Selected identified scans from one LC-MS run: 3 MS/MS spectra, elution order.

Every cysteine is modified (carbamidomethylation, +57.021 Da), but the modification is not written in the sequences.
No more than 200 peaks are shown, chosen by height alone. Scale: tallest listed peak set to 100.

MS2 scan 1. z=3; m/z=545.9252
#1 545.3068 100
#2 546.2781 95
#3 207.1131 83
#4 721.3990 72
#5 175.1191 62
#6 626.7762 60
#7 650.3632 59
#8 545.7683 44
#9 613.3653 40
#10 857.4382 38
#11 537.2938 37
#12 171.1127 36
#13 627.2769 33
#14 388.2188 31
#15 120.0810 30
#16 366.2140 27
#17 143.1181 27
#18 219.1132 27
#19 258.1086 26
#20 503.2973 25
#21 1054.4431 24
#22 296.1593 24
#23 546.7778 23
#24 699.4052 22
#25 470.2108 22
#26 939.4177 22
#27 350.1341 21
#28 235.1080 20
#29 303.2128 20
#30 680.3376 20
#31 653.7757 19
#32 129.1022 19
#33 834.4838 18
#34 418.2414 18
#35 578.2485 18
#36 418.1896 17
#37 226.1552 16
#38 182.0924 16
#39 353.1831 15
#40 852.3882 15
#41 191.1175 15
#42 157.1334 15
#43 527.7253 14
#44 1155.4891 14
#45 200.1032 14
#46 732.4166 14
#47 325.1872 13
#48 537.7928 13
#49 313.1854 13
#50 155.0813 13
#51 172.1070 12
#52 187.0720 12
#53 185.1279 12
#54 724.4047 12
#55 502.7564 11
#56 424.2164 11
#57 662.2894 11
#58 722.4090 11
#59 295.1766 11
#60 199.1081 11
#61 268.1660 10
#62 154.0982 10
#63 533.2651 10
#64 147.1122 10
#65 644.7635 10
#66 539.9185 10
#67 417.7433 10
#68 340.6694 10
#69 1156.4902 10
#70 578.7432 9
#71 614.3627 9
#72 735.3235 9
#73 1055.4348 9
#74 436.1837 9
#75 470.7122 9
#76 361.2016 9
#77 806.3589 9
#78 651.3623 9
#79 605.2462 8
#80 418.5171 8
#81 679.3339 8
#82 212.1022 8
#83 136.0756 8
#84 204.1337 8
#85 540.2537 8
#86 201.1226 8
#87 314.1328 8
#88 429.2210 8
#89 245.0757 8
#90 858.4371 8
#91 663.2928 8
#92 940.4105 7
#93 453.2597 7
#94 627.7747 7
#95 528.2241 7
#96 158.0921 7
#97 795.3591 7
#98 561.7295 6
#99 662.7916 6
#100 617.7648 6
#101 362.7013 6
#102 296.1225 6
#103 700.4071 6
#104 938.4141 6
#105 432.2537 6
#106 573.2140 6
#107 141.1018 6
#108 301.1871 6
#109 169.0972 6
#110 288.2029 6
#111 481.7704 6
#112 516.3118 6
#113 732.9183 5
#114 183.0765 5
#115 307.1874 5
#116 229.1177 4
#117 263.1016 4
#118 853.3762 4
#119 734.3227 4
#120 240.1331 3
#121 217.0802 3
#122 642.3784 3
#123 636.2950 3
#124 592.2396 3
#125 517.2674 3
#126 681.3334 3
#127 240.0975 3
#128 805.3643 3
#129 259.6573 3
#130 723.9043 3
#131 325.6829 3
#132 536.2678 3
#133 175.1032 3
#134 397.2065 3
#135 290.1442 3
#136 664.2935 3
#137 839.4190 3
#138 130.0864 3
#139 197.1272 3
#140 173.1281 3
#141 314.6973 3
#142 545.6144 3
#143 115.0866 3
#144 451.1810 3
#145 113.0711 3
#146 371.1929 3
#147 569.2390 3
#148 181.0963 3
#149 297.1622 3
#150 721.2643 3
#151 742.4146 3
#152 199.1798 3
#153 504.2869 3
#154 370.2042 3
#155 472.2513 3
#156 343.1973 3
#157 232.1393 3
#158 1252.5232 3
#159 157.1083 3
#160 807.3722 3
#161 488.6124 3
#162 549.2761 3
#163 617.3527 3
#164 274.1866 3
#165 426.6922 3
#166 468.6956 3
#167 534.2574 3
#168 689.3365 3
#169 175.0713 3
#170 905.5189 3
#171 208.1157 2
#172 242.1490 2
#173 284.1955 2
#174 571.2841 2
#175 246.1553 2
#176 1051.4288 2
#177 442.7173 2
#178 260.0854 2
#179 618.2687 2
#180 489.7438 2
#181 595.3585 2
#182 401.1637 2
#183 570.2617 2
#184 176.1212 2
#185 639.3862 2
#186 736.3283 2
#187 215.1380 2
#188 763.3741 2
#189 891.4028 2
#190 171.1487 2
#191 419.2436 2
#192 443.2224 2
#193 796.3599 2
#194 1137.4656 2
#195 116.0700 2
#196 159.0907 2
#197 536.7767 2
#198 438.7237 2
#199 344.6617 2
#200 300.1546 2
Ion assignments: 175.1191 y1+, 290.1442 y2+, 418.2414 y3+, 533.2651 y4+, 680.3376 y5+, 340.6694 y5++, 795.3591 y6+, 852.3882 y7+, 426.6922 y7++, 939.4177 y8+, 470.2108 y8++, 1054.4431 y9+, 527.7253 y9++, 1155.4891 y10+, 578.2485 y10++, 626.7762 y11++, 662.2894 y12++, 200.1032 b2+, 313.1854 b3+, 157.1083 y1-H2O+, 158.0921 y1-NH3+, 569.2390 y10-H2O++, 617.7648 y11-H2O++, 653.7757 y12-NH3++, 182.0924 b2-H2O+, 183.0765 b2-NH3+, 295.1766 b3-H2O+, 296.1593 b3-NH3+, 366.2140 b4-H2O+, 679.3339 b7-H2O+, 938.4141 b10-H2O+, 172.1070 a2+, 539.9185 p-H2O+++, 260.0854 int. DSG, 296.1225 int. PTD-H2O, 314.1328 int. PTD, 401.1637 int. PTDS, 573.2140 int. PTDSGD, 120.0810 Imm-F, 176.1212 y1+ 13C, 297.1622 b3-NH3+ 13C, 419.2436 y3+ 13C, 470.7122 y8++ 13C, 528.2241 y9++ 13C, 540.2537 p-H2O+++ 13C, 618.2687 y11-H2O++ 13C, 627.2769 y11++ 13C, 627.7747 y11++ 13C2, 662.7916 y12++ 13C, 663.2928 y12++ 13C2, 796.3599 y6+ 13C, 1156.4902 y10+ 13C
Interpretation: QALAPTDSGDFDKDR 0.99
Organism: Frankia alni

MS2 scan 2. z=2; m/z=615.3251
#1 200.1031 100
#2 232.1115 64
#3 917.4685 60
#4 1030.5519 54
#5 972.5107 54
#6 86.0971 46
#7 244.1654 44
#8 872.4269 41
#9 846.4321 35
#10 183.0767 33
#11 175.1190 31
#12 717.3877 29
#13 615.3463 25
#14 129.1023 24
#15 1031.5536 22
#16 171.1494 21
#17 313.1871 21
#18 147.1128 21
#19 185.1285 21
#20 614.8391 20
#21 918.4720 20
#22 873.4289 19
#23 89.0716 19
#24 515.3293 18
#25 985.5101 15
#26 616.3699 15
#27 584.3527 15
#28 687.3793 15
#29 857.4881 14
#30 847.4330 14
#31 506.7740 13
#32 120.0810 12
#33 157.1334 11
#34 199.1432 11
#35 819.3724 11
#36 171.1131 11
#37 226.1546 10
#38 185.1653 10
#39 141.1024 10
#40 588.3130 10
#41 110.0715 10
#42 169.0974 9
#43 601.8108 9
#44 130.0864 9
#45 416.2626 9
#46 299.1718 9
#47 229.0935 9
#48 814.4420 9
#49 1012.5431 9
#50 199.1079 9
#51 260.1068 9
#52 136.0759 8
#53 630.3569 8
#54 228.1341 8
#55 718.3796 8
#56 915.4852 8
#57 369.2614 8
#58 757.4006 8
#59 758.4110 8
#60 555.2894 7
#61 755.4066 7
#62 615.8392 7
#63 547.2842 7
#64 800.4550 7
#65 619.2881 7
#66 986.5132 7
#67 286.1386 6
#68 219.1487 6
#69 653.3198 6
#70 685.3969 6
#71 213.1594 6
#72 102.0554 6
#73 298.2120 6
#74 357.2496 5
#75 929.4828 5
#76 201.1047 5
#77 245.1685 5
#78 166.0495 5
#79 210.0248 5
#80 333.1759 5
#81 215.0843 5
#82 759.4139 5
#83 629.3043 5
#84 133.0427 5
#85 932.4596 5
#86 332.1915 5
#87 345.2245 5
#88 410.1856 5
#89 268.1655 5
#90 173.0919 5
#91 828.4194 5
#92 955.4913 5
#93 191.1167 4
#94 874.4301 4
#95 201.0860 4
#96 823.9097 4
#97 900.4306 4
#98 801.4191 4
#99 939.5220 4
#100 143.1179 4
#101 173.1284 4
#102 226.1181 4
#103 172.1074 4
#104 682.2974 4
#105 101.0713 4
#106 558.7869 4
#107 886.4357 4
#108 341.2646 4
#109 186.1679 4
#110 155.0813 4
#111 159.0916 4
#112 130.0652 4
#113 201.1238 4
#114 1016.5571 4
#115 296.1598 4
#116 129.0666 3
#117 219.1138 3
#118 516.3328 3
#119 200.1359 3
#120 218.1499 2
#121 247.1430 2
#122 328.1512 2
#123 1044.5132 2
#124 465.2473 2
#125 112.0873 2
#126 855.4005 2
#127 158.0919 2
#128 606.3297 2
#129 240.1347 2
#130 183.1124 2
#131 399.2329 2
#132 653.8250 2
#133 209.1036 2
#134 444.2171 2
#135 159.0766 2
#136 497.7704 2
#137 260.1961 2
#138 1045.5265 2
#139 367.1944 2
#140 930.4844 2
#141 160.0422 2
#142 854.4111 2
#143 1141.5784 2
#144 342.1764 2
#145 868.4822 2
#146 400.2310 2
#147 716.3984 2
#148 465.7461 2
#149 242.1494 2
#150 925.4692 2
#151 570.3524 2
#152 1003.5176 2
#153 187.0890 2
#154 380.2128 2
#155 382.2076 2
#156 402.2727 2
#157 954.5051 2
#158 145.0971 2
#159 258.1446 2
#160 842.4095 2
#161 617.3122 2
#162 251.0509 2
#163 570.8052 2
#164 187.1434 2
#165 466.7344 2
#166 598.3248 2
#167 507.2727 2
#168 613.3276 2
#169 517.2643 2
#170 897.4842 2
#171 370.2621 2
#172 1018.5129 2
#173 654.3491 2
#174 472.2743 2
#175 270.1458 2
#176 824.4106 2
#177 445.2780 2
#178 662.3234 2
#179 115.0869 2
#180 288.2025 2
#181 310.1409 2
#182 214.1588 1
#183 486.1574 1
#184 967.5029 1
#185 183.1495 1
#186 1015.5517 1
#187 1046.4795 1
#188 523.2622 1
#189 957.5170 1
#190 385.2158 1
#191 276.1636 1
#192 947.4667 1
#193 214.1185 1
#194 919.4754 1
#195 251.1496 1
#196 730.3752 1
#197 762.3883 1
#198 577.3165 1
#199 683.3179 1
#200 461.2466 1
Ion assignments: 175.1190 y1+, 288.2025 y2+, 345.2245 y3+, 416.2626 y4+, 515.3293 y5+, 630.3569 y6+, 717.3877 y7+, 846.4321 y8+, 917.4685 y9+, 1030.5519 y10+, 200.1031 b2+, 313.1871 b3+, 158.0919 y1-NH3+, 399.2329 y4-NH3+, 613.3276 y6-NH3+, 828.4194 y8-H2O+, 1012.5431 y10-H2O+, 506.7740 y10-H2O++, 1141.5784 y11-NH3+, 570.8052 y11-H2O++, 183.0767 b2-NH3+, 296.1598 b3-NH3+, 367.1944 b4-NH3+, 172.1074 a2+, 228.1341 int. VAG, 242.1494 int. AGL, 286.1386 int. DVA, 86.0971 Imm-L/I, 101.0713 Imm-Q, 102.0554 Imm-E, 112.0873 Imm-R-NH3, 201.1047 b2+ 13C, 507.2727 y10-H2O++ 13C, 516.3328 y5+ 13C, 847.4330 y8+ 13C, 918.4720 y9+ 13C, 919.4754 y9+ 13C2, 1031.5536 y10+ 13C
Interpretation: AQLAESDVAGLR 0.99
Organism: Frankia alni
Likely also present: CVDGIVANVER [z=2] - 260.1068 b2+, 588.3130 y5+, 687.3793 y6+, 857.4881 y8+, 972.5107 y9+

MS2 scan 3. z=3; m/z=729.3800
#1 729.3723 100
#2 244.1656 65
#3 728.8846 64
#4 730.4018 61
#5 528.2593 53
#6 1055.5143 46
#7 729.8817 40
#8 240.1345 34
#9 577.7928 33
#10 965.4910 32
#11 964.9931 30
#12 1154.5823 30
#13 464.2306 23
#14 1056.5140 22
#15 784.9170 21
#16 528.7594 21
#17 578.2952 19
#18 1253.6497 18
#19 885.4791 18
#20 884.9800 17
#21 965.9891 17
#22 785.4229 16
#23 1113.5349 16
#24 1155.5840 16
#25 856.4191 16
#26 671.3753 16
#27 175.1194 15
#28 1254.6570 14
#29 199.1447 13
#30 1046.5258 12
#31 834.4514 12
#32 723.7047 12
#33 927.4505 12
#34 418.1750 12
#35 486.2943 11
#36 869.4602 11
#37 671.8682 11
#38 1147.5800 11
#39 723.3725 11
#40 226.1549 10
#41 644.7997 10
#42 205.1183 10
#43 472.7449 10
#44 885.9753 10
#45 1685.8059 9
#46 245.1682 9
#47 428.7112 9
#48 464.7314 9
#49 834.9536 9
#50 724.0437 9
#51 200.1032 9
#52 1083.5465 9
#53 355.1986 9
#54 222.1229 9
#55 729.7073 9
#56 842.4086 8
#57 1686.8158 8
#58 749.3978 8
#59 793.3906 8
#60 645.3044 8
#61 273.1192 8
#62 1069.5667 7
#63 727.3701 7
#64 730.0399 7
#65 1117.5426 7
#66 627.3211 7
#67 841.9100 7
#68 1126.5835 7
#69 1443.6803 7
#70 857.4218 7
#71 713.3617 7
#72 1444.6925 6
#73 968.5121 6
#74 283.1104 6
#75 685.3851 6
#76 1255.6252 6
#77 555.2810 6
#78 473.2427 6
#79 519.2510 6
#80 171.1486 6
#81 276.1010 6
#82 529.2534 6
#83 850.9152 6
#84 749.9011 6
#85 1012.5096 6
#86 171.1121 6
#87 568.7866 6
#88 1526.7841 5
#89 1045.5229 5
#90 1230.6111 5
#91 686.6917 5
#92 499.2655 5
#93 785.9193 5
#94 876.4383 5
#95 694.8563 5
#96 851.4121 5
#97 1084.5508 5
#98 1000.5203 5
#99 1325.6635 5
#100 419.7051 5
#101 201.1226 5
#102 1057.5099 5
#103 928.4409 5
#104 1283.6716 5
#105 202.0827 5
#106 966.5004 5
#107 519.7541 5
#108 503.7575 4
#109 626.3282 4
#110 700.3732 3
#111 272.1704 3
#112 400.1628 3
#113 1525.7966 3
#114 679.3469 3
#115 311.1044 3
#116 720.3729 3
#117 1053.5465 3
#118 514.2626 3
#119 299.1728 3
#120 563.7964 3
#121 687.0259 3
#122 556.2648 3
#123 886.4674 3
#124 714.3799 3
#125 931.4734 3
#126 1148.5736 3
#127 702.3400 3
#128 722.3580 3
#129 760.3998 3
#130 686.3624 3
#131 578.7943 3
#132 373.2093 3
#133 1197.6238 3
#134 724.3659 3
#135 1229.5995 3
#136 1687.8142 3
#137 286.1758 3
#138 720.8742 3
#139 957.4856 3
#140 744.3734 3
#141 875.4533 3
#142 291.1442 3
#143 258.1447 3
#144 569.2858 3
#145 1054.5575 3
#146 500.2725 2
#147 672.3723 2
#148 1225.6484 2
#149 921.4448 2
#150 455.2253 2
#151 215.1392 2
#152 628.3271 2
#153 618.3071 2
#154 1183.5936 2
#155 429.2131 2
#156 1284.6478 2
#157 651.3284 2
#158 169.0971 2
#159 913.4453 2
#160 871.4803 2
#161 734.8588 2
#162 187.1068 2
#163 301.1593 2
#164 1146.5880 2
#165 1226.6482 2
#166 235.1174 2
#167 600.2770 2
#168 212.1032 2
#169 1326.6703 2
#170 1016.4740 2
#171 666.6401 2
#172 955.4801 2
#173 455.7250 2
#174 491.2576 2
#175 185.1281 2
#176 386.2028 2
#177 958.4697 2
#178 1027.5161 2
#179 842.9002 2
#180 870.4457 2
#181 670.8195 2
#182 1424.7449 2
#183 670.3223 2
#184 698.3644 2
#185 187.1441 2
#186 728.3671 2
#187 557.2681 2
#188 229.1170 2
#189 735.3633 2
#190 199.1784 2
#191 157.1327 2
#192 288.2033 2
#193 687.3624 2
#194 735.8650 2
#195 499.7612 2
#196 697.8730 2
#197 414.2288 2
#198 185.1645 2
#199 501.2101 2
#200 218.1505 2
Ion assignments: 244.1656 y2+, 373.2093 y3+, 187.1068 y3++, 486.2943 y4+, 301.1593 y5++, 957.4856 y9+, 749.3978 y14++, 784.9170 y15++, 834.4514 y16++, 884.9800 y17++, 964.9931 y18++, 258.1447 b2+, 418.1750 b3+, 686.3624 b13++, 793.3906 b15++, 850.9152 b16++, 226.1549 y2-H2O+, 355.1986 y3-H2O+, 240.1345 b2-H2O+, 400.1628 b3-H2O+, 501.2101 b4-H2O+, 600.2770 b5-H2O+, 856.4191 b8-NH3+, 428.7112 b8-NH3++, 1012.5096 b9-NH3+, 1083.5465 b10-NH3+, 734.8588 b14-H2O++, 841.9100 b16-H2O++, 842.4086 b16-NH3++, 723.3725 p-H2O+++, 729.3723 p+++, 245.1682 y2+ 13C, 429.2131 b8-NH3++ 13C, 723.7047 p-H2O+++ 13C, 724.0437 p-H2O+++ 13C2, 729.7073 p+++ 13C, 730.0399 p+++ 13C2, 735.3633 b14-H2O++ 13C, 735.8650 b14-H2O++ 13C2, 749.9011 y14++ 13C, 785.4229 y15++ 13C, 785.9193 y15++ 13C2, 834.9536 y16++ 13C, 851.4121 b16++ 13C, 857.4218 b8-NH3+ 13C, 885.4791 y17++ 13C, 885.9753 y17++ 13C2, 965.4910 y18++ 13C, 965.9891 y18++ 13C2, 1084.5508 b10-NH3+ 13C
Interpretation: EKCTVAALRAEAADVDIEPK 0.90
Organism: Frankia alni

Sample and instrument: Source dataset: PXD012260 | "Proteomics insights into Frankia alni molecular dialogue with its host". Sample: Frankia alni ACN14a. enzyme=trypsin. Run on Q Exactive.